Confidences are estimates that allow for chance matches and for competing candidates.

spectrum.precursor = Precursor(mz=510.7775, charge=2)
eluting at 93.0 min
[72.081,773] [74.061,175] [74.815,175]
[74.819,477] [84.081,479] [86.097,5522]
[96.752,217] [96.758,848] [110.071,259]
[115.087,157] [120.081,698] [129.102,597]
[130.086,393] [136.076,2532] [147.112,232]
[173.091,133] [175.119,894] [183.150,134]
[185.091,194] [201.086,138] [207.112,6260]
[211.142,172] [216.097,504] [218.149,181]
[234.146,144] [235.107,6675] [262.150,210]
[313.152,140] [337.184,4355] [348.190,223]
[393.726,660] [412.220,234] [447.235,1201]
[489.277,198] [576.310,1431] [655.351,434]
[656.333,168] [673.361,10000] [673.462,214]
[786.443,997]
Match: AYLPSQVSR
Posterior probability: 99%
PTMs: none
Theoretical neutral mass: 1019.5400 Da
Precursor neutral mass: 1019.540 Da
Assigned peaks: 72.081: imm V, 86.097: imm L/I, 136.076: imm Y, 175.119: y1, 183.150: int. LP-CO, 185.091: int. PS, 207.112: a2, 211.142: int. LP, 216.097: int. SQ, 235.107: b2, 262.150: y2, 313.152: int. PSQ, 337.184: y6^2, 348.190: b3, 393.726: y7^2, 412.220: int. PSQV, 489.277: y4, 576.310: y5, 655.351: y6-H2O, 656.333: y6-NH3, 673.361: y6, 786.443: y7

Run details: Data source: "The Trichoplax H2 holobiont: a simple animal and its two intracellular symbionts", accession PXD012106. The sample under study is from Trichoplax sp. H2. Experimental condition: material: whole animals. Digested with trypsin. Fragmentation by HCD; spectra measured on Q Exactive.